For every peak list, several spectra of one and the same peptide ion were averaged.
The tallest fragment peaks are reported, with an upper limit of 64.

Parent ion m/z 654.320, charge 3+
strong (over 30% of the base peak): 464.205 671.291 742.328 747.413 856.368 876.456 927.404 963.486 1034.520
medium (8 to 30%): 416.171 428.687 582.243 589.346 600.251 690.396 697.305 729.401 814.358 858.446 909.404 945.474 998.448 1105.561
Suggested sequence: DKGDPSAANAASEGTTEIVK, 99%
Modified residues: none
Formula: C80H133N23O34
Bonds covered: 11 of 19
Order taken from the database: D1-D4, P5-S6, T16-K20
Explained peaks: 416.171 b4, 428.687 b9^2+, 464.205 b10^2+, 582.243 b6-H2O, 589.346 y5, 600.251 b6, 671.291 b7, 690.396 y6, 729.401 y7-H2O, 742.328 b8, 747.413 y7, 856.368 b9, 858.446 y8-H2O, 876.456 y8, 927.404 b10, 945.474 y9-H2O, 963.486 y9, 998.448 b11, 1034.520 y10, 1105.561 y11

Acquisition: The specimen is from Zea mays. Peptides were fragmented with CID.